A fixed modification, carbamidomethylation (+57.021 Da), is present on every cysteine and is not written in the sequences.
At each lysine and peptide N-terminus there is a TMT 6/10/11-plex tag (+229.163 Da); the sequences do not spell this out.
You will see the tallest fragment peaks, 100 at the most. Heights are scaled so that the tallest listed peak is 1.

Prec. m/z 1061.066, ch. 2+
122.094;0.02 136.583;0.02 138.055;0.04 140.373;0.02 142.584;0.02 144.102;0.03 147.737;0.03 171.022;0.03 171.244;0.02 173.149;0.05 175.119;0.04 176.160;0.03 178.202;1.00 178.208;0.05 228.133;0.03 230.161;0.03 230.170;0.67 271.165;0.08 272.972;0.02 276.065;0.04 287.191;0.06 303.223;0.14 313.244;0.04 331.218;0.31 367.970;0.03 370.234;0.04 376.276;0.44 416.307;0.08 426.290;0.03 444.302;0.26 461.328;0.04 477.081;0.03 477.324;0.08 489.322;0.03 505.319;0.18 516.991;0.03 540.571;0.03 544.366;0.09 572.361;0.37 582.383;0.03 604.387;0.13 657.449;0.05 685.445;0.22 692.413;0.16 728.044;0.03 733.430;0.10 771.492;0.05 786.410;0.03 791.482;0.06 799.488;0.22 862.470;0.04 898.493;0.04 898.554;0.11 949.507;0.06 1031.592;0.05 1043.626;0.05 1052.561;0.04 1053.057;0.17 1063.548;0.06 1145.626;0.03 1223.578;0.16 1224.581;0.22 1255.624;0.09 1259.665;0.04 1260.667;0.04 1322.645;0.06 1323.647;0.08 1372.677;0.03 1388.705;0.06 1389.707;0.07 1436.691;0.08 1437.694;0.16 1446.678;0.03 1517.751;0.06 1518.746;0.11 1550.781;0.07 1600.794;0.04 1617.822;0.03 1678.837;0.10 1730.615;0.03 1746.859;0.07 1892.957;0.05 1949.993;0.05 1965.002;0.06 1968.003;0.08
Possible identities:
1. TIQLNVCNSEEVEK (almost certain)
Formula: C84[13C]8H155N21[15N]2O31S
Share of listed intensity explained: 56%
Bonds covered: 13 of 13
Protein match: D-beta-hydroxybutyrate dehydrogenase, mitochondrial (Bdh1, Q80XN0)
Location: 109-122
Protein's organism: Mus musculus
Observed mass: 2120.117 Da
Labelled peaks: 230.17 [cleaved tag]; 376.28 [y1]; 572.36 [b3]; 331.22 [b1]; 444.30 [b2]; 1224.58 [y8 M+1]; 685.45 [b4]; 799.49 [b5]; 505.32 [y2]; 1223.58 [y8]; 303.22 [a1]; 604.39 [y3]; 898.55 [b6]; 733.43 [y4]; 544.37 [a3]; 416.31 [a2]; 1323.65 [y9 M+1]; 1436.69 [y10]; 1389.71 [b10 M+1]; 1063.55 [y7]; 1388.71 [b10]; 1517.75 [b11]; 949.51 [y6]; 1322.65 [y9]; 657.45 [a4]; 771.49 [a5]; 1260.67 [b9 M+1]; 862.47 [y5]; 1052.56 [parent-17^2]; 1259.67 [b9]; 426.29 [b2-18]; 228.13 [int(LN)]

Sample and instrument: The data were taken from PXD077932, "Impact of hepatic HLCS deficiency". Origin (species): Mus musculus. Sample details: run type: fraction series; material: liver; genotype: Hlcs floxed; time: 24 h fasted; tmt mix: eGFP-injected control and iCre-injected Hlcs liver knockout; fraction: 2. Enzyme: trypsin. Spectra from Orbitrap Fusion Lumos, fragmentation method HCD.